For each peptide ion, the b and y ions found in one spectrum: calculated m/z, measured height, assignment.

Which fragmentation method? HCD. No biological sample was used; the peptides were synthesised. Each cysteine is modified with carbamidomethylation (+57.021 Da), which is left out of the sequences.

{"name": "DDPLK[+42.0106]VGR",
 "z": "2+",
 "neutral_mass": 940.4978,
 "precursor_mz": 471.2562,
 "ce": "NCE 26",
 "ms2": [[356.229, 1.00, "y6(2+)"], [711.451, 0.21, "y6"], [501.314, 0.14, "y4"], [331.209, 0.10, "y3"], [614.398, 0.09, "y5"], [231.061, 0.06, "b2"], [232.140, 0.05, "y2"], [328.114, 0.03, "b3"], [611.304, 0.03, "b5"], [413.743, 0.02, "y7(2+)"], [175.119, 0.01, "y1"], [441.198, 0.01, "b4"]]}

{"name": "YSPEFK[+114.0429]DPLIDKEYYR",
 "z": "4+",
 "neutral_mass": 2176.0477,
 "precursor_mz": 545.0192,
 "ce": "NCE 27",
 "ms2": [[642.991, 1.00, "y14(3+)"], [598.819, 0.82, "y9(2+)"], [251.103, 0.28, "b2"], [399.549, 0.18, "y9(3+)"], [493.751, 0.17, "y7(2+)"], [656.333, 0.15, "y10(2+)"], [672.002, 0.14, "y15(3+)"], [873.410, 0.09, "y6"], [550.293, 0.08, "y8(2+)"], [630.288, 0.07, "y4"], [850.936, 0.06, "y12(2+)"], [379.695, 0.05, "y5(2+)"], [437.209, 0.05, "y6(2+)"], [501.246, 0.05, "y3"], [567.626, 0.05, "y12(3+)"], [986.494, 0.05, "y7"], [758.383, 0.04, "y5"], [915.457, 0.04, "y13(2+)"], [518.603, 0.03, "y11(3+)"], [777.402, 0.03, "y11(2+)"], [175.119, 0.02, "y1"], [338.182, 0.01, "y2"], [477.198, 0.01, "b4"], [491.219, 0.01, "b7(2+)"], [981.431, 0.01, "b7"], [1196.631, 0.01, "y9"]]}

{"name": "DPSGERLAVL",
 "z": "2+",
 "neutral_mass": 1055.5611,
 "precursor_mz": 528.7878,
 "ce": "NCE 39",
 "ms2": [[844.489, 1.00, "y8"], [757.457, 0.50, "y7"], [826.405, 0.29, "b8"], [132.102, 0.27, "y1"], [213.087, 0.20, "b2"], [231.170, 0.13, "y2"], [642.284, 0.09, "b6"], [925.474, 0.09, "b9"], [571.393, 0.08, "y5"], [755.368, 0.08, "b7"], [300.119, 0.07, "b3"], [700.435, 0.07, "y6"], [413.706, 0.05, "b8(2+)"], [321.646, 0.04, "b6(2+)"], [378.188, 0.04, "b7(2+)"], [471.274, 0.03, "y9(2+)"]]}

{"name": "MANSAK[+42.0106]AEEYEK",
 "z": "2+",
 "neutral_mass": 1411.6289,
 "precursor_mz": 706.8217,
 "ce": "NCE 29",
 "ms2": [[938.447, 1.00, "y7"], [768.341, 0.98, "y6"], [1009.484, 0.70, "y8"], [1096.516, 0.65, "y9"], [1210.559, 0.50, "y10"], [203.085, 0.43, "b2"], [697.304, 0.36, "y5"], [317.128, 0.28, "b3"], [439.219, 0.23, "y3"], [568.261, 0.23, "y4"], [276.155, 0.18, "y2"], [1281.596, 0.18, "y11"], [147.113, 0.15, "y1"], [404.160, 0.14, "b4"], [605.783, 0.13, "y10(2+)"], [475.197, 0.09, "b5"], [469.727, 0.08, "y7(2+)"], [548.761, 0.08, "y9(2+)"], [645.302, 0.07, "b6"], [505.245, 0.06, "y8(2+)"], [641.302, 0.06, "y11(2+)"], [716.340, 0.02, "b7"], [974.425, 0.02, "b9"]]}